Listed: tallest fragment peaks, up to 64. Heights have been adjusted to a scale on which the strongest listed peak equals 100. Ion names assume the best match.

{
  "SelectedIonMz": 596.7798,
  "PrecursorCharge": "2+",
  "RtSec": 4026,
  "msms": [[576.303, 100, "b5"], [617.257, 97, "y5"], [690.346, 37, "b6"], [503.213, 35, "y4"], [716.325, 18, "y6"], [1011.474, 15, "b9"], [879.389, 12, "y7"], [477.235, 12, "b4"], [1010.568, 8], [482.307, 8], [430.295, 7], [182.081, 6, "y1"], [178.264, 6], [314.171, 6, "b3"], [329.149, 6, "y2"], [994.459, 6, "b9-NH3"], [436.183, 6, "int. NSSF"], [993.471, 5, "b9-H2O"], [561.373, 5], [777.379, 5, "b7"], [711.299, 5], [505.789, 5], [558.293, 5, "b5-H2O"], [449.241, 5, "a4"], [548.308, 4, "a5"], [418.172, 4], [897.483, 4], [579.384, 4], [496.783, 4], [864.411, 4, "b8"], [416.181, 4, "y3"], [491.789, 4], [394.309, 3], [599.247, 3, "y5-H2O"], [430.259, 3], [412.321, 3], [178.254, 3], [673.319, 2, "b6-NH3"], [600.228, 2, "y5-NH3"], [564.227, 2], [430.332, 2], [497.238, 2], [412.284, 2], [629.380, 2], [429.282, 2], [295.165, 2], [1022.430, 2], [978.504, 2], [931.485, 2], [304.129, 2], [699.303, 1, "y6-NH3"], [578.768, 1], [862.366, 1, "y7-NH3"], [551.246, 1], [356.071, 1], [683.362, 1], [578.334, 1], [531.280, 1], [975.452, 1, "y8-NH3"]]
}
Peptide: AEIYVNSSFY
Certainty: confident, 99%
PTMs: none
Formula: C56H77N11O18
Theoretical neutral mass: 1191.5448 Da
Mass error: +0.2 ppm
Backbone bonds with an ion: 7 of 9
Protein match: Broad substrate specificity ATP-binding cassette transporter ABCG2 (ABCG2, Q9UNQ0)
Order not fixed by the main ion series: A1-I3

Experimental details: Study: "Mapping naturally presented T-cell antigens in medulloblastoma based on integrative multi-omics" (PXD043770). Species: Homo sapiens. Conditions of this sample: material: brain tumor tissue; clinical group: medulloblastoma; extract: HLA class I immunoprecipitation (W6/32). No enzymatic digestion preceded the measurement of these peptides. How were the spectra acquired? On Orbitrap Fusion Lumos, using CID.